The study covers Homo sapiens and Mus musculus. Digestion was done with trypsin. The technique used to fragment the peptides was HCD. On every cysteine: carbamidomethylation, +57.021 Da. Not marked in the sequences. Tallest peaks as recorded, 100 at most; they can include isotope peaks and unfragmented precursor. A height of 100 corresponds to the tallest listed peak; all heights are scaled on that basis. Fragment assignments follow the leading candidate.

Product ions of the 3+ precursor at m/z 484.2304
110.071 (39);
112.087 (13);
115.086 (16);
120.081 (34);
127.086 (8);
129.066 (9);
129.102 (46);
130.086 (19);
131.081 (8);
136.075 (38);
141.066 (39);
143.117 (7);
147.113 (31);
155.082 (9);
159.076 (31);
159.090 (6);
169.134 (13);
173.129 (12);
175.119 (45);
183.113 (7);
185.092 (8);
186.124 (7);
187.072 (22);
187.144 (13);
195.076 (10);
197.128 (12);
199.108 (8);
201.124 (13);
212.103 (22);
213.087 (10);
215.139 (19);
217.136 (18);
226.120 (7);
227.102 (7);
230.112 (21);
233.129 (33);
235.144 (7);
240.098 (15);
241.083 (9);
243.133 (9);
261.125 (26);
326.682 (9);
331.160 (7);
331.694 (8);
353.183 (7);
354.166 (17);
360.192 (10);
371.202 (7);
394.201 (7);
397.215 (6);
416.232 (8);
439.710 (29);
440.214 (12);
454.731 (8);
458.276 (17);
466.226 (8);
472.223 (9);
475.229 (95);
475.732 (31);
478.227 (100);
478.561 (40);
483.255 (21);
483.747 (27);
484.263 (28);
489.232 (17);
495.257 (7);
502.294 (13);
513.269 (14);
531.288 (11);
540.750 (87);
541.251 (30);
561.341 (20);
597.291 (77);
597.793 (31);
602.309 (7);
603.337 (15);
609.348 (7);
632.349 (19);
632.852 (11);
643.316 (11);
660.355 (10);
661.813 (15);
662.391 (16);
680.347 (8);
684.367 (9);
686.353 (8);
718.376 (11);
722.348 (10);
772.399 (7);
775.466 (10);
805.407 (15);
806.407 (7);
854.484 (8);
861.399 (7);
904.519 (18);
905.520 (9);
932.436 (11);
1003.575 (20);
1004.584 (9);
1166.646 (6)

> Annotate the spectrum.
y(1) +R = 175.119; y(7)++ = 439.710; y(8)++ +A = 475.229; y(9)++ +M = 540.750; y(10)++ +L = 597.291; y(11)++ +E = 661.813; y(5)-NH3 = 643.316; y(8)-H2O++ = 466.226; b(2)-H2O = 240.098; b(2)-NH3 = 241.083; b(3)-H2O = 353.183; b(3)-NH3 = 354.166; a(2) = 230.112; parent-H2O+++ = 478.227; immonium R-NH3 = 112.087; y(7)++ M+1 = 440.214; y(8)++ M+1 = 475.732; parent-H2O+++ M+1 = 478.561; y(9)++ M+1 = 541.251; y(10)++ M+1 = 597.793

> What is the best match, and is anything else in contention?
QELMASMEEARR
Conf.: high